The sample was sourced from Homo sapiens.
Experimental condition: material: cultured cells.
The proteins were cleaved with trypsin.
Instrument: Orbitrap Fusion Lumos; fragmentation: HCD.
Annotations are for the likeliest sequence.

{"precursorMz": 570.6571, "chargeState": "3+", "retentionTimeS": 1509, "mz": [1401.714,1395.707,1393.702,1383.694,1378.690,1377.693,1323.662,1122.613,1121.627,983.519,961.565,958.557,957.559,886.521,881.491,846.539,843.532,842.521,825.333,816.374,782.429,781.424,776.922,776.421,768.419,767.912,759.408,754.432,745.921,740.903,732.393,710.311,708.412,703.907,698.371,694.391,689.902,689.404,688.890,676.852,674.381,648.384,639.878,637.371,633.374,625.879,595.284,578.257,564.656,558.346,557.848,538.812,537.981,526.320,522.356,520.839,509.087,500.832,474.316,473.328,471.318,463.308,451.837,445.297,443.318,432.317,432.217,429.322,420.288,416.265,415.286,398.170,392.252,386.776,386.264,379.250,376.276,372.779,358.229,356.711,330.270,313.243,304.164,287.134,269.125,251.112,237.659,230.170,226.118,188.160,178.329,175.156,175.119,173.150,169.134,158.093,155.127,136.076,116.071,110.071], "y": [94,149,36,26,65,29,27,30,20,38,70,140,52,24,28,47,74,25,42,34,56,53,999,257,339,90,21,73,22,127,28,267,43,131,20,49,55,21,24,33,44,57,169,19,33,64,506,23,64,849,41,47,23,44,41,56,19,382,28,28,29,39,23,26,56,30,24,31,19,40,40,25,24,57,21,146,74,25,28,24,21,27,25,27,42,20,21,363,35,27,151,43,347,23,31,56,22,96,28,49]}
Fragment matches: 175.12 y1 +R, 304.16 y2 +E, 432.22 y3 +Q, 595.28 y4 +Y, 710.31 y5 +D, 825.33 y6 +D, 676.85 y9++ +GK[TMT6plex]L, 415.29 b2 +[TMT6plex]-KG, 386.78 b3++ +K[TMT6plex], 443.32 b4++ +L, 500.83 b5++ +D, 558.35 b6++ +D, 639.88 b7++ +Y, 703.91 b8++ +Q, 158.09 y1-NH3, 287.13 y2-NH3, 578.26 y4-NH3, 330.27 a1, 564.66 prec-H2O+++, 136.08 imm Y, 230.17 intact tag
ID: [TMT6plex]-KGK[TMT6plex]LDDYQER
Conf.: fair
Alternative assignments: K[TMT6plex]GK[TMT6plex]LDDYQER [speculative]
These differ only in where the modification sits.
Taxon: Homo sapiens
Observed mass: 1708.949 Da